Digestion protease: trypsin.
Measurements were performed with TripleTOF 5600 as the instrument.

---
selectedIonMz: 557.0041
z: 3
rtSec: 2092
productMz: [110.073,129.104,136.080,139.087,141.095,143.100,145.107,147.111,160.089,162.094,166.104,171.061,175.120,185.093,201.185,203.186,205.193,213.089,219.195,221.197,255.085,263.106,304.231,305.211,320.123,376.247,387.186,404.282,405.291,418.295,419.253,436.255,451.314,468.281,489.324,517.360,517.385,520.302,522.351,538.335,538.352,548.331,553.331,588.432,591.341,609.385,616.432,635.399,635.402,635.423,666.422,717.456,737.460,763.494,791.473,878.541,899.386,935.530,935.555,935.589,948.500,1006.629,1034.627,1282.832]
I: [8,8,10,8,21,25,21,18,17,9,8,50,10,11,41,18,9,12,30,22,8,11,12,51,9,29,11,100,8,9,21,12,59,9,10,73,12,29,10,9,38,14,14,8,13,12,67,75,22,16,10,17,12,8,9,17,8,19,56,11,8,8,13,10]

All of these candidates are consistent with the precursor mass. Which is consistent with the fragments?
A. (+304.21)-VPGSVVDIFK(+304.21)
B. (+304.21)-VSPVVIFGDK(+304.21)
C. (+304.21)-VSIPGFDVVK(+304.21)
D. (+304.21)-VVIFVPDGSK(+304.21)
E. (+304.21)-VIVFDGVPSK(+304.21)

E. b and y ions that find a matching peak: 2 for A, 2 for B, 2 for C, 5 for D and 10 for E.

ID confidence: 0.99
What each peak is: 305.21 -> cleaved tag, 320.12 -> int FDG, 404.28 -> b1, 451.31 -> y1, 517.36 -> b2, 538.35 -> y2, 588.43 -> a3, 616.43 -> b3, 635.40 -> y3, 717.46 -> y4-NH3, 763.49 -> b4, 878.54 -> b5, 935.56 -> b6, 1006.63 -> a7, 1034.63 -> b7